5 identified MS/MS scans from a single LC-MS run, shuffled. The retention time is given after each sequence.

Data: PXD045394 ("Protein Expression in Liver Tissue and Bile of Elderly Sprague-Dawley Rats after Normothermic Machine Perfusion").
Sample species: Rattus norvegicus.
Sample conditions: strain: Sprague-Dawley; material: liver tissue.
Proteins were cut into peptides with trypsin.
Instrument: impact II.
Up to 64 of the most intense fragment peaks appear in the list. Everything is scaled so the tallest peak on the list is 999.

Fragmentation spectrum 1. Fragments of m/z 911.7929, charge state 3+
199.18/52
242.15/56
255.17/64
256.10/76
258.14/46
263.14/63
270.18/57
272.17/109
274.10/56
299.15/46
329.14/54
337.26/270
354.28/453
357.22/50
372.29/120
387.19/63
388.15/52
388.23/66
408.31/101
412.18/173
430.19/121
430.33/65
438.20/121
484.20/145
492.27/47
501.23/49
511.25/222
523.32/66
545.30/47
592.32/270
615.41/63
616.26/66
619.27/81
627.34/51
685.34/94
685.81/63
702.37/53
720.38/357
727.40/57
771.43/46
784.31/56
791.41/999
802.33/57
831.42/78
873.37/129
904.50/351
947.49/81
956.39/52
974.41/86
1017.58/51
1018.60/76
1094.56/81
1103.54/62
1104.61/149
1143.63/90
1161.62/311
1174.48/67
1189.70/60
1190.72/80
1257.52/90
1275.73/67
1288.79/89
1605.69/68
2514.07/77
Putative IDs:
* N[Deamidated]GTNLDWATAETLALGSLLAQGFNVR [95%]
Peak annotations: 242.15 [int(ALG)], 274.10 [b3], 388.15 [b4], 388.23 [y3], 484.20 [b5-17], 501.23 [b5], 592.32 [y5], 616.26 [b6], 720.38 [y6], 771.43 [y15-18(2+)], 784.31 [b7-18], 791.41 [y7], 802.33 [b7], 873.37 [b8], 904.50 [y8], 956.39 [b9-18], 974.41 [b9], 1017.58 [y9], 1104.61 [y10], 1143.63 [y11-18], 1161.62 [y11], 1174.48 [b11], 1257.52 [b12-18]
RT (min): 106.6

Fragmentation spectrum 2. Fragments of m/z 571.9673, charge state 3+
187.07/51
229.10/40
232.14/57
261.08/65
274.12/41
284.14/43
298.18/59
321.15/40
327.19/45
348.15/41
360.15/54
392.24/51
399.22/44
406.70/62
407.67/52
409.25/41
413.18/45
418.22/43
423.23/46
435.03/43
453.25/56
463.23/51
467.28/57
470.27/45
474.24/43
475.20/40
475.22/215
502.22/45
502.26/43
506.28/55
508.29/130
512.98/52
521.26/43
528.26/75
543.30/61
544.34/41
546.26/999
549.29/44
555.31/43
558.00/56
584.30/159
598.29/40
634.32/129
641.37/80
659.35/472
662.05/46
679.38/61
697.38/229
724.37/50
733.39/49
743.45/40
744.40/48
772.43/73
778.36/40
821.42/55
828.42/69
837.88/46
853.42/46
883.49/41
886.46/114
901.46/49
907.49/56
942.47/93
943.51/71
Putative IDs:
* SPLTANLMNLLAENGR [99%]
Peak annotations: 232.14 [y2], 298.18 [b3], 399.22 [b4], 475.22 [y4], 546.26 [y5], 584.30 [b6], 659.35 [y6], 679.38 [b7-18], 697.38 [b7], 772.43 [y7], 828.42 [b8], 886.46 [y8], 942.47 [b9]
RT (min): 86.2

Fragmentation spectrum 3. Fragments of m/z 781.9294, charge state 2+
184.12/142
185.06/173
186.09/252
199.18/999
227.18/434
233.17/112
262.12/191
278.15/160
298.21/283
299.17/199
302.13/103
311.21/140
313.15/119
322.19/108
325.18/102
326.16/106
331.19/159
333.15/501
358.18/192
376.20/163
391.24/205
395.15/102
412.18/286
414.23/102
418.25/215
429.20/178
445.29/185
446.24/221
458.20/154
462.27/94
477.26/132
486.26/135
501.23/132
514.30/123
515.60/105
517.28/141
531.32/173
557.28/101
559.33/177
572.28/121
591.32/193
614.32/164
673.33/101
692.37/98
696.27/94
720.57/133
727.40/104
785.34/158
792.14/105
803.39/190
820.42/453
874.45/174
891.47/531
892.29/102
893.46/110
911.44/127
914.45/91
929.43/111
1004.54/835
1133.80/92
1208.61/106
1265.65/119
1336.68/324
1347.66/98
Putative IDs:
* LLANFLAQTEALMK [99%]
Peak annotations: 186.09 [int(AN)], 199.18 [a2], 227.18 [b2], 262.12 [int(NF)], 278.15 [y2], 298.21 [b3], 302.13 [int(TEA)], 333.15 [int(ANF)], 391.24 [y3], 414.23 [int(LAQT)], 446.24 [y8(2+)], 462.27 [y4], 559.33 [b5], 591.32 [y5], 692.37 [y6], 803.39 [y7-17], 820.42 [y7], 874.45 [y8-17], 891.47 [y8], 1004.54 [y9], 1265.65 [y11], 1336.68 [y12]
RT (min): 91.3

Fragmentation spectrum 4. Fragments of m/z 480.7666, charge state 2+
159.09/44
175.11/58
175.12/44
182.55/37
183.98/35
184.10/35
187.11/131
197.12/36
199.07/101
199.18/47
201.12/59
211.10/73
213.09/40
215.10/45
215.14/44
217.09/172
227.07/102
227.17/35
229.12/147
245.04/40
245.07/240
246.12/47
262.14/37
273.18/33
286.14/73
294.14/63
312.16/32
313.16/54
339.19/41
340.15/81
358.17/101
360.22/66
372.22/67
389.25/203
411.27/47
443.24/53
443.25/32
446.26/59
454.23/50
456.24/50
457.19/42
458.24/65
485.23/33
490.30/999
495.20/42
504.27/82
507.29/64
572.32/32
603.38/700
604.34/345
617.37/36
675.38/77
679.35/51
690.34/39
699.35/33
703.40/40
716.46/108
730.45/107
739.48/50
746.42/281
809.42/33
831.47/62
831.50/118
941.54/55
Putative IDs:
* EDIITTIR [99%]
Peak annotations: 175.12 [y1], 201.12 [int(DI-28)], 215.14 [int(IT)], 217.09 [a2], 227.07 [b2-18], 229.12 [int(DI)], 245.07 [b2], 340.15 [b3-18], 358.17 [b3], 372.22 [y3-17], 389.25 [y3], 443.25 [int(DIIT)], 490.30 [y4], 603.38 [y5], 716.46 [y6], 831.50 [y7]
RT (min): 43.9

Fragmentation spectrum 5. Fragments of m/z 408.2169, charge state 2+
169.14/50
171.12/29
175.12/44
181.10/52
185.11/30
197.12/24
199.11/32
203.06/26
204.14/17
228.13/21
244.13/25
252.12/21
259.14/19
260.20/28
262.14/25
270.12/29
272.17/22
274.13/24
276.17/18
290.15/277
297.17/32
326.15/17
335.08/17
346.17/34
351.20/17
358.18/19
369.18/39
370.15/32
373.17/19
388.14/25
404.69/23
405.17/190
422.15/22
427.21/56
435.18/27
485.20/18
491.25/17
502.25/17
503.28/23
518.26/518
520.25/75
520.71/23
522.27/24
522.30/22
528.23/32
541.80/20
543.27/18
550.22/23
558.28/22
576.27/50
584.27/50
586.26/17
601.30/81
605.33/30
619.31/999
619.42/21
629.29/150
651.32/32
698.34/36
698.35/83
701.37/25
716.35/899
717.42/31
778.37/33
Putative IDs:
* VPTLDDR [99%]
Peak annotations: 169.14 [a2], 175.12 [y1], 181.10 [int(PT-18)], 199.11 [int(PT)], 290.15 [y2], 388.14 [y3-17], 405.17 [y3], 518.26 [y4], 601.30 [y5-18], 619.31 [y5], 698.35 [y6-18], 716.35 [y6]
RT (min): 22.9